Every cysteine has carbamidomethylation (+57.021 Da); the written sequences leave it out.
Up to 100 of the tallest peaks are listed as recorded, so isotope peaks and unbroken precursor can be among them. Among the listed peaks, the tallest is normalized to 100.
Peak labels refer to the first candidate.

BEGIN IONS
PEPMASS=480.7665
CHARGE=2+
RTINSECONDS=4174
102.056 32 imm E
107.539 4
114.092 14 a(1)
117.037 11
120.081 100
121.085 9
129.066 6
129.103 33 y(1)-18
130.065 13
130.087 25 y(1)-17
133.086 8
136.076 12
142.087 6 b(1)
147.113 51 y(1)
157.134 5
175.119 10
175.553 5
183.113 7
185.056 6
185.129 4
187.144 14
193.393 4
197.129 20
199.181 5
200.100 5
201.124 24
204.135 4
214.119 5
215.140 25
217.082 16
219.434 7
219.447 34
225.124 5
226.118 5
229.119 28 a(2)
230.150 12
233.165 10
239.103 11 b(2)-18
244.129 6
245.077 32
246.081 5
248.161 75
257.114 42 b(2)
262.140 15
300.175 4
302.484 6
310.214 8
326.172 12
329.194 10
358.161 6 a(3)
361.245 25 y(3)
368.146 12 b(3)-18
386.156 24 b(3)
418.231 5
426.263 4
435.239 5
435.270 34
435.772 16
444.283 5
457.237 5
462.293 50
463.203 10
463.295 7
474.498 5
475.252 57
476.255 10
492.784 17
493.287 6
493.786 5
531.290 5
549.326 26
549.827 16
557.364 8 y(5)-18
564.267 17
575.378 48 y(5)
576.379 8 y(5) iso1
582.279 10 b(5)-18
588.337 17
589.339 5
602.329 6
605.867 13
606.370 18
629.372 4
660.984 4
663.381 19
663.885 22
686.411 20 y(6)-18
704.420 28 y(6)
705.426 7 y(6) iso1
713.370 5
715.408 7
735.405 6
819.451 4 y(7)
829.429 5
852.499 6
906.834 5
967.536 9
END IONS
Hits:
1. (fo)-IDETLTIK | 65%
2. (fo)-IDETLITK | 15%
3. (fo)-IDELTTIK | 5%
Two adjacent residues could be the other way round.
Neutral mass: 959.518 Da

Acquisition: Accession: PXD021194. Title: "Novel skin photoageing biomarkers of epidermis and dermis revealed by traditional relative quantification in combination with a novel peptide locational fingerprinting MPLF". The sample under study is from Homo sapiens. The peptides result from digestion with trypsin. The instrument in this experiment was Q Exactive; ions were fragmented by HCD.